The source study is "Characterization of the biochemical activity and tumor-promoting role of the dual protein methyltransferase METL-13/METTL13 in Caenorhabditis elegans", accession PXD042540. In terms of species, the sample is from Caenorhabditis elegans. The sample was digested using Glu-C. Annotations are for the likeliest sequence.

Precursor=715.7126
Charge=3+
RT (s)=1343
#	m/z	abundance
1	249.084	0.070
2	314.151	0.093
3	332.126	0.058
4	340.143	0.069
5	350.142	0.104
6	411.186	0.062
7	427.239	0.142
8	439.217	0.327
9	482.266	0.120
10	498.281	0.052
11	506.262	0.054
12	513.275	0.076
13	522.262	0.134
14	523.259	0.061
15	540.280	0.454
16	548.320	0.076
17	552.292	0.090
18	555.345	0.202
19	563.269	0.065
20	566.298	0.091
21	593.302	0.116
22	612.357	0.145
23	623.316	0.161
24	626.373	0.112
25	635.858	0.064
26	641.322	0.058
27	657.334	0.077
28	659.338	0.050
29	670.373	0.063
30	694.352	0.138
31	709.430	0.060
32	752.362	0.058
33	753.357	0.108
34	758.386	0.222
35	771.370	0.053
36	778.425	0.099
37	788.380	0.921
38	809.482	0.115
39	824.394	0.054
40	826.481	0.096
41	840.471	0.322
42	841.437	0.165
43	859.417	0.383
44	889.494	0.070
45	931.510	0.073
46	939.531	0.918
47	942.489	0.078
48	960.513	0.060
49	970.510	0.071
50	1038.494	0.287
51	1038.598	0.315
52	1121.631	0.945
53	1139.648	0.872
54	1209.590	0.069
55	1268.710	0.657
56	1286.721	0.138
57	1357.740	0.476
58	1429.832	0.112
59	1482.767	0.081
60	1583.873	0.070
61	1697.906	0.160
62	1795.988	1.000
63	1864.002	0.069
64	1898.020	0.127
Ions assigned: 563.269 -> y5, 788.380 -> y7, 859.417 -> y8, 555.345 -> b5, 709.430 -> b7, 840.471 -> b8, 939.531 -> b9, 1038.598 -> b10, 1139.648 -> b11, 1286.721 -> b12, 1357.740 -> b13, 1795.988 -> b17, 1121.631 -> b11-18, 1268.710 -> b12-18, 670.373 -> b13-18^2, 889.494 -> b17-18^2, 540.280 -> PQNVT internal, 641.322 -> PQNVTT internal
Peptide candidates:
- (+42.01)-TGIIKPGMVVTFAPQNVTTE | 40%